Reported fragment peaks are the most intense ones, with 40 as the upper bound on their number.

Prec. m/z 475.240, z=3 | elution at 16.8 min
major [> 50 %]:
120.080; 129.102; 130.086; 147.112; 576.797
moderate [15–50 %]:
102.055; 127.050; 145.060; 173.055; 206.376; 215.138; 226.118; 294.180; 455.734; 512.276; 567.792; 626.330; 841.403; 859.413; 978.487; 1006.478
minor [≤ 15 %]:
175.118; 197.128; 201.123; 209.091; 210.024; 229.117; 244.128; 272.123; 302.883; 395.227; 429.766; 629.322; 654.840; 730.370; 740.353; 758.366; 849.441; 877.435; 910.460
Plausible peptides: {"DGVELTREETFK": "firm"}
Modified residues: none
Chemical formula: C61H98N16O23
Protein's organism: Mus musculus
Precursor neutral mass: 1422.698 Da
Residues whose order the peaks leave open: T6-E9
What each peak is:
102.055 → immonium E
120.080 → immonium F
129.102 → y1-H2O
130.086 → y1-NH3
145.060 → a2
147.112 → y1
173.055 → b2
197.128 → internal-LT-H2O
201.123 → internal-VE-CO
215.138 → internal-LT
229.117 → internal-VE
244.128 → a3
272.123 → b3
294.180 → y2
395.227 → y3
455.734 → y7 2+
512.276 → y8 2+
567.792 → y9-H2O 2+
576.797 → y9 2+
626.330 → y10 2+
654.840 → y11 2+
910.460 → y7

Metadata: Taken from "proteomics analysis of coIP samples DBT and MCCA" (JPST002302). Organism: Mus musculus. Sample details: genotype: wild type; treatment: anti-DBT antibody pull-down. The protease used was trypsin. MS/MS on Q Exactive, fragmentation by HCD.